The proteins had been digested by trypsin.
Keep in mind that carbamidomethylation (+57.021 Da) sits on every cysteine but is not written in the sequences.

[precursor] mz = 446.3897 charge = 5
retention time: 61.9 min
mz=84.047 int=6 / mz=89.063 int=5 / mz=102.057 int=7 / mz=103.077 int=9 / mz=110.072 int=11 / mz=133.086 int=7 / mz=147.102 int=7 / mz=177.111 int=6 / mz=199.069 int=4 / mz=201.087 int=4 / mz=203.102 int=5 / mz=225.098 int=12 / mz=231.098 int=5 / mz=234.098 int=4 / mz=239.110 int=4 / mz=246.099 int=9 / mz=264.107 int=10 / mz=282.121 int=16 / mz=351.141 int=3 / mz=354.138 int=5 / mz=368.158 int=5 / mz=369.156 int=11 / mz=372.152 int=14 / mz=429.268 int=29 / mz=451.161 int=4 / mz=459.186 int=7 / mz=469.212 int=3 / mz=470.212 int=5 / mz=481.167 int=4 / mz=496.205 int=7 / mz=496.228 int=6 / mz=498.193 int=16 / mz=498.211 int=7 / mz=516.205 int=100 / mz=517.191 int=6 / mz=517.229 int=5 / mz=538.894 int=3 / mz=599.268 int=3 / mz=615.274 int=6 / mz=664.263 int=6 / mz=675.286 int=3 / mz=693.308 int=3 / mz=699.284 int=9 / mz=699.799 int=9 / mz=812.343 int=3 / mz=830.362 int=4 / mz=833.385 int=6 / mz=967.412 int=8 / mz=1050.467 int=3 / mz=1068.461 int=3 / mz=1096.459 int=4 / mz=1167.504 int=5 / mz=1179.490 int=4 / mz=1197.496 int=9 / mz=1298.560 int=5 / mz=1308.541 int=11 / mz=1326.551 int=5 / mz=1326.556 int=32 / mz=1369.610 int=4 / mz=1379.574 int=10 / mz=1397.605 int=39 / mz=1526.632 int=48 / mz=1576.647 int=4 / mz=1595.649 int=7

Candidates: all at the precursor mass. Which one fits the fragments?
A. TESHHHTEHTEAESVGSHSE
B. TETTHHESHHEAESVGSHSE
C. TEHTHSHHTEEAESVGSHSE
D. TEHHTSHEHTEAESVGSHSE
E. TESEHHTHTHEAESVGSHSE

The answer is C.

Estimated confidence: 99%
Interpreted peaks: y5 at 516.205, b13 at 1526.632, b12 at 1397.605, y5-H2O at 498.193, GSH internal at 282.121, y3 at 372.152, HS internal at 225.098, GSHS internal at 369.156, b11-H2O at 1308.541, imm(H) at 110.072, b12-H2O at 1379.574, b12++ at 699.284, b10 at 1197.496, y13++ at 699.799, b8 at 967.412, y4 at 459.186, b14-H2O at 1595.649, imm(E) at 102.057, y6 at 615.274, b3 at 368.158, b11 at 1326.551, a11 at 1298.560, a2 at 203.102, y3-H2O at 354.138, b2 at 231.098, b7 at 830.362, b10-H2O at 1179.490, EA internal at 201.087, b9-H2O at 1050.467, b9 at 1068.461, b6-H2O at 675.286, b7-H2O at 812.343, b4 at 469.212, b6 at 693.308